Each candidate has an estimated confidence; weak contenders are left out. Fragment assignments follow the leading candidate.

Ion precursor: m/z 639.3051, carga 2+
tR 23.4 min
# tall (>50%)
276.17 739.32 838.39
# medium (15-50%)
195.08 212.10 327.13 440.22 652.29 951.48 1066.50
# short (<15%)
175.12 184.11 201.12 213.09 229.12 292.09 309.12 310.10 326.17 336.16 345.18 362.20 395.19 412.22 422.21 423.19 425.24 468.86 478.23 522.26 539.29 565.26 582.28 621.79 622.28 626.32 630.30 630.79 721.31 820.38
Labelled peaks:
838.39,y8
739.32,y7
276.17,y2
212.10,b2
951.48,y9
440.22,b4
652.29,y6
327.13,b3
1066.50,y10
195.08,b2-17
309.12,b3-18
423.19,b4-17
310.10,b3-17
565.26,y5
213.09,int PN[Deamidated]
412.22,a4
326.17,int PN[Deamidated]I
582.28,y11^2+
522.26,b5-17
539.29,b5
630.79,p-17^2+
201.12,int N[Deamidated]I-28
184.11,a2
630.30,p-18^2+
229.12,int N[Deamidated]I
721.31,y7-18
478.23,y4
422.21,b4-18
175.12,y1
425.24,int PN[Deamidated]IV
820.38,y8-18
626.32,b6
Plausible peptides: {"NPN[Deamidated]IVSSSSDTR": "99%"}
Theoretical neutral mass: 1276.5895 Da
Mass error: +4.8 ppm
Bond coverage: 10 of 11
From protein: Follicle-stimulating hormone receptor (FSHR, P23945)
Location: 558-569
Taxon: Homo sapiens
Observed mass: 1276.596 Da
Order taken from the database: S9-D10

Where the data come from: Sample: Homo sapiens. The protein sample was treated with trypsin for digestion. Fragmentation: HCD.